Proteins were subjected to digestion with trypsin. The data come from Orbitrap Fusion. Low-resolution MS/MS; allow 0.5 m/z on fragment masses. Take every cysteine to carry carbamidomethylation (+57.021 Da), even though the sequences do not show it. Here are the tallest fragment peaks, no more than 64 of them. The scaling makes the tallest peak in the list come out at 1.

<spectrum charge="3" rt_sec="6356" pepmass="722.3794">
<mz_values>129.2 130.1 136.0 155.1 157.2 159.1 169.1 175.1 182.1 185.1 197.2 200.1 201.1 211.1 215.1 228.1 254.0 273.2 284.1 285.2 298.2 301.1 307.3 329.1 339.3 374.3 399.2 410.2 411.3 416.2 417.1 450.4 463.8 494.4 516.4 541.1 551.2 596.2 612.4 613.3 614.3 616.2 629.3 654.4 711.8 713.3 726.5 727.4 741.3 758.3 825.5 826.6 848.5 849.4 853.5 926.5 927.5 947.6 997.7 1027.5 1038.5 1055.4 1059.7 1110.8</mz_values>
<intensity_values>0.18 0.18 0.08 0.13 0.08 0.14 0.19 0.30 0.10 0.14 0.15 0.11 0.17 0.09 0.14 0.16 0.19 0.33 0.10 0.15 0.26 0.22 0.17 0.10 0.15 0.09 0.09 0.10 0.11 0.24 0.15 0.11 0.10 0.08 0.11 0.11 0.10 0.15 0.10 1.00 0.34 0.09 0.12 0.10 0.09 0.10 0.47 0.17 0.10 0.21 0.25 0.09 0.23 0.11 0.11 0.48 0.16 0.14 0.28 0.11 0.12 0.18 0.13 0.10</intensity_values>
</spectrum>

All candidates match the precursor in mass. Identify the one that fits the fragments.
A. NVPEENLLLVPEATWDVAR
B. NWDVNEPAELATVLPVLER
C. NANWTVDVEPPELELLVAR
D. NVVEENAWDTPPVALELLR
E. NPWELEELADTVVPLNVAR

Result: B, NWDVNEPAELATVLPVLER. Matched fragment ions of the b and y series: 4 for A, 16 for B, 1 for C, 4 for D and 1 for E.

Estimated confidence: 99%
Identified fragments: immonium W 159.1 | y1 175.1 | a2 273.2 | b2 301.1 | y5++ 307.3 | y3-H2O or b3-NH3 399.2 | b3 416.2 | y8++ or b8++ 463.8 | y4 516.4 | y5 613.3 | y5 iso1 614.3 | b5 629.3 | y6 726.5 | y6 iso1 727.4 | b6-NH3 741.3 | b6 758.3 | y7 825.5 | y7 iso1 826.6 | y8 or b8 926.5 | y9 997.7 | b9 1055.4